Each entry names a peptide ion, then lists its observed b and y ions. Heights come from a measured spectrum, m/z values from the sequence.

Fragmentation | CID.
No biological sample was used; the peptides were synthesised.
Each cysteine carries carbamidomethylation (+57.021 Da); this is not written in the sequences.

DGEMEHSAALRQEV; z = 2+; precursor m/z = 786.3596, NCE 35
302.10 40 b3
375.19 20 y3
433.14 30 b4
505.77 170 y9 2+
531.29 330 y4
562.18 30 b5
570.29 50 y10 2+
599.27 80 b11 2+
635.81 130 y11 2+
644.37 220 y5
663.30 210 b12 2+
699.24 410 b6
700.34 90 y12 2+
715.41 310 y6
727.82 879 b13 2+
728.85 999 y13 2+
857.31 120 b8
873.48 569 y8
928.35 200 b9
1010.54 450 y9
1041.43 170 b10
1139.58 110 y10
1197.53 120 b11
1270.62 20 y11

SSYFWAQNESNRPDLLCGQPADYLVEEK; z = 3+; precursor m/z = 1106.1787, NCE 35
405.20 30 y3
485.20 20 b4
504.27 40 y4
532.27 20 y9 2+
596.30 10 y10 2+
617.35 30 y5
671.28 60 b5
704.82 40 y12 2+
735.82 20 b12 2+
742.32 50 b6
761.37 30 y13 2+
780.41 100 y6
784.35 30 b13 2+
841.86 20 b14 2+
870.38 40 b7
875.42 10 y15 2+
895.44 60 y7
898.41 80 b15 2+
923.95 270 y16 2+
954.95 70 b16 2+
966.48 50 y8
984.42 40 b8
1002.00 110 y17 2+
1034.96 140 b17 2+
1059.02 110 y18 2+
1063.53 999 y9
1113.46 20 b9
1127.50 130 b19 2+
1167.06 190 y20 2+
1191.59 40 y10
1200.50 20 b10
1211.55 50 b21 2+
1224.08 320 y21 2+
1248.61 270 y11
1269.06 80 b22 2+
1288.11 210 y22 2+
1314.54 80 b11
1323.63 619 y23 2+
1350.59 40 b23 2+
1407.13 70 b24 2+
1408.64 320 y12
1416.67 380 y24 2+
1456.67 100 b25 2+
1470.64 190 b12
1490.20 40 y25 2+
1521.73 110 y13
1571.73 20 y26 2+
1585.71 40 b27 2+
1634.81 30 y14
1682.72 20 b14
1795.80 20 b15
1846.89 20 y16
1908.89 30 b16

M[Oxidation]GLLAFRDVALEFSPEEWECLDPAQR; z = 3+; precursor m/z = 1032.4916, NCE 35
318.15 37 b3
374.21 37 y3
431.23 19 b4
460.74 19 b8 2+
471.27 999 y4
502.27 37 b5
510.27 55 b9 2+
586.29 370 y5
587.77 222 y9 2+
602.33 19 b11 2+
649.34 37 b6
652.29 37 y10 2+
666.85 74 b12 2+
699.38 111 y6
716.81 19 y11 2+
740.39 92 b13 2+
765.34 518 y12 2+
783.90 111 b14 2+
805.44 55 b7
808.85 166 y13 2+
832.43 74 b15 2+
859.41 426 y7
882.39 166 y14 2+
896.95 19 b16 2+
920.47 111 b8
946.91 148 y15 2+
961.47 222 b17 2+
988.45 278 y8
1003.45 166 y16 2+
1019.53 166 b9
1054.51 111 b18 2+
1088.50 37 y18 2+
1090.57 130 b10
1119.03 351 b19 2+
1174.53 185 y9
1199.05 92 b20 2+
1203.66 204 b11
1224.07 37 y20 2+
1297.60 37 y21 2+
1303.57 92 y10
1332.70 130 b12
1361.63 37 b23 2+
1389.66 111 y23 2+
1397.15 37 b24 2+
1432.62 37 y11
1461.18 37 b25 2+
1474.72 19 y25 2+
1479.77 148 b13
1529.67 259 y12
1566.80 204 b14
1616.70 92 y13
1763.77 19 y14

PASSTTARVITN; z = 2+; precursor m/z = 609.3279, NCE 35
234.11 377 y2
256.13 75 b3
343.16 38 b4
347.19 57 y3
386.70 19 b8 2+
436.24 415 b9 2+
444.21 57 b5
446.26 57 y4
492.78 452 b10 2+
525.28 170 y10 2+
543.30 886 b11 2+
545.26 113 b6
560.80 471 y11 2+
602.36 113 y5
673.40 189 y6
772.39 245 b8
774.45 452 y7
871.46 377 b9
875.49 207 y8
962.53 245 y9
984.55 999 b10
1049.56 452 y10
1085.59 207 b11
1120.60 94 y11

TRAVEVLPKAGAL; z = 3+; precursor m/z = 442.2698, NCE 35
214.63 20 b4 2+
258.16 20 b2
279.16 230 b5 2+
329.19 130 b3
335.22 80 y7 2+
385.23 999 b7 2+
428.26 100 b4
433.76 170 b8 2+
459.29 20 y5
497.81 10 b9 2+
498.81 10 y10 2+
534.33 20 y11 2+
556.35 889 y6
557.30 310 b5
597.35 110 b12 2+
612.38 20 y12 2+
656.37 220 b6
669.43 30 y7
769.46 80 b7

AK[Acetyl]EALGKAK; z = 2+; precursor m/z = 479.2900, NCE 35
147.11 160 y1
218.15 20 y2
242.15 539 b2
258.68 20 y5 2+
346.24 250 y3
358.72 20 y7 2+
370.72 40 b7 2+
371.19 340 b3
403.27 30 y4
406.24 80 b8 2+
442.23 90 b4
443.77 480 y8 2+
516.35 20 y5
555.31 20 b5
587.39 340 y6
612.34 210 b6
716.43 999 y7
740.43 40 b7
811.47 629 b8
886.54 10 y8

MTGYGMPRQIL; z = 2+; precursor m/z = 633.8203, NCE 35
233.10 150 b2
245.19 30 y2
290.12 40 b3
313.70 20 y5 2+
373.24 10 y3
379.22 40 y6 2+
407.73 20 y7 2+
447.70 20 b8 2+
453.18 90 b4
489.27 20 y8 2+
510.20 80 b5
511.73 90 b9 2+
517.78 90 y9 2+
529.35 40 y4
568.27 609 b10 2+
626.40 999 y5
641.24 40 b6
738.29 10 b7
757.44 140 y6
814.46 509 y7
894.40 30 b8
977.52 70 y8
1022.45 80 b9
1034.55 230 y9
1135.54 40 b10

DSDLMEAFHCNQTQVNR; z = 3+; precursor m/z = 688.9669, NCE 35
289.16 40 y2
318.09 170 b3
388.23 80 y3
430.22 10 y7 2+
431.18 150 b4
510.24 40 y8 2+
516.29 110 y4
523.72 10 b9 2+
562.22 150 b5
578.77 270 y9 2+
617.34 220 y5
652.30 240 y10 2+
660.75 30 b11 2+
724.78 200 b12 2+
745.40 50 y6
752.34 599 y12 2+
762.30 80 b7
775.31 90 b13 2+
817.86 999 y13 2+
839.34 60 b14 2+
859.44 20 y7
874.40 230 y14 2+
888.87 70 b15 2+
909.37 90 b8
931.92 280 y15 2+
945.89 20 b16 2+
975.43 20 y16 2+
1019.47 40 y8
1046.42 20 b9

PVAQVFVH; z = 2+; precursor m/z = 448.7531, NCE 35
156.08 410 y1
197.13 310 b2
251.14 30 y4 2+
255.15 80 y2
268.17 110 b3
396.22 80 b4
400.23 20 y7 2+
402.21 170 y3
495.29 90 b5
501.28 100 y4
629.34 100 y5
642.36 70 b6
700.38 999 y6
741.43 180 b7
799.45 90 y7

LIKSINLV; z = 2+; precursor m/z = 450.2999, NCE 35
227.18 340 b2
231.17 70 y2
335.22 30 b6 2+
337.22 10 y6 2+
345.21 90 y3
355.27 60 b3
391.76 390 b7 2+
442.30 380 b4
545.33 70 y5
555.39 100 b5
669.43 190 b6
673.42 999 y6
782.51 330 b7
786.51 30 y7

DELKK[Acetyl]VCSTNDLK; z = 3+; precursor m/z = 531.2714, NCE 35
245.08 190 b2
260.20 70 y2
328.68 20 b5 2+
358.16 40 b3
378.22 130 b6 2+
419.19 110 y7 2+
458.23 140 b7 2+
468.73 30 y8 2+
486.26 20 b4
489.27 60 y4
501.75 30 b8 2+
553.78 20 y9 2+
590.31 60 y5
609.30 20 b10 2+
617.83 250 y10 2+
656.36 100 b5
666.81 100 b11 2+
674.37 999 y11 2+
677.35 230 y6
723.35 20 b12 2+
755.43 110 b6
837.38 210 y7
915.46 10 b7

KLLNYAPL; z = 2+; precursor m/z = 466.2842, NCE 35
229.15 789 y2
242.19 20 b2
300.19 80 y3
352.21 80 b6 2+
355.27 50 b3
400.74 180 b7 2+
577.30 60 y5
632.38 110 b5
690.38 30 y6
703.41 999 b6
803.47 20 y7